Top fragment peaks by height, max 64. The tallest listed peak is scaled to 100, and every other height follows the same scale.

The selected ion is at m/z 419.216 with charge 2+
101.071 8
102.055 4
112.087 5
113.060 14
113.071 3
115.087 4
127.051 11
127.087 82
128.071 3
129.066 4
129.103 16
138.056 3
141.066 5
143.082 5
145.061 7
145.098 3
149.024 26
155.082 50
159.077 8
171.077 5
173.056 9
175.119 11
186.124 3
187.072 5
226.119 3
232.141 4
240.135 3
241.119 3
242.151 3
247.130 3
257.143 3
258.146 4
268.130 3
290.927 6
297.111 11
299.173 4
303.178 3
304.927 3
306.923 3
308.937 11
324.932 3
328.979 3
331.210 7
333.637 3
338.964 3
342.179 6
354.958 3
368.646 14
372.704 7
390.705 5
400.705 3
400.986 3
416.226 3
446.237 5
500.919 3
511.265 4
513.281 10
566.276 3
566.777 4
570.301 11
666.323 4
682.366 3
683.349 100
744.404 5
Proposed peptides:
* GPP(ox)GPSGPR [good, 90%]
Modified residues: oxidation on P3 | Elemental formula: C35H56N12O12 | Matched intensity: 56% | Bonds covered: 6 of 8 | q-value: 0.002 | Precursor neutral mass: 836.417 Da | Order not shown by the fragments: S6-P8
Identified fragments:
112.087 → imm(R-NH3)
127.051 → int(SG-H2O)
127.087 → a2+
143.082 → int(P(ox)G-CO)
145.061 → int(SG)
155.082 → b2+
171.077 → int(P(ox)G)
175.119 → y1+
240.135 → a3+
257.143 → y5++
268.130 → b3+
342.179 → y7++
390.705 → y8++
416.226 → y4+
513.281 → y5+
570.301 → y6+
666.323 → y7-NH3+
683.349 → y7+

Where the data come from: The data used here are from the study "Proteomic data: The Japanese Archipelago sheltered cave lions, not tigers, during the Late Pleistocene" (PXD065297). Experimental condition: organism: Panthera tigris; material: bone; setting: modern museum specimen; extract: ammonium bicarbonate extraction, trypsin digestion. The digesting enzyme was trypsin. Fragmentation by HCD; spectra measured on Orbitrap Exploris 480.